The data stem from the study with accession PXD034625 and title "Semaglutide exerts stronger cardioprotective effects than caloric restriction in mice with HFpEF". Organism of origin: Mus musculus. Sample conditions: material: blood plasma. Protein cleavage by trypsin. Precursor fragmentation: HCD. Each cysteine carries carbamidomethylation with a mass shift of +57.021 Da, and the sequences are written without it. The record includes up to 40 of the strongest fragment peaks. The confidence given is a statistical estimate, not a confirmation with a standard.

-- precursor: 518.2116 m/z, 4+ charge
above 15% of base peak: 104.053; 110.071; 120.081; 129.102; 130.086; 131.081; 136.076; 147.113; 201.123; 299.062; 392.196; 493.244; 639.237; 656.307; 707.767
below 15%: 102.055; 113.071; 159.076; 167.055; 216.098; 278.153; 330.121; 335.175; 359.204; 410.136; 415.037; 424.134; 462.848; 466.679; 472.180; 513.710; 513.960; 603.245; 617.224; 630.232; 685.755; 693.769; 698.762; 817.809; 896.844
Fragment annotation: y1 +K 147.113, y2 +M 278.153, y3 +G 335.175, y4 +G 392.196, y5 +T 493.244, y6 +Y 656.307, b2 +GT 159.076, b12^2+ 707.767, b16^2+ 896.844, y1-18 129.102, y1-17 130.086, b12-18^2+ 698.762, a2 131.081, parent-18^4+ 513.710, parent-17^4+ 513.960, internal-TGG 216.098, immonium M 104.053, immonium H 110.071, immonium F 120.081, immonium Y 136.076
ID: GTFDVECLTTDHYTGGMK + a calcium ion in place of two protons (+37.947 Da) (site open)
Match probability: 0.40
Close rivals: something else 0.60
Precursor neutral mass: 2068.817 Da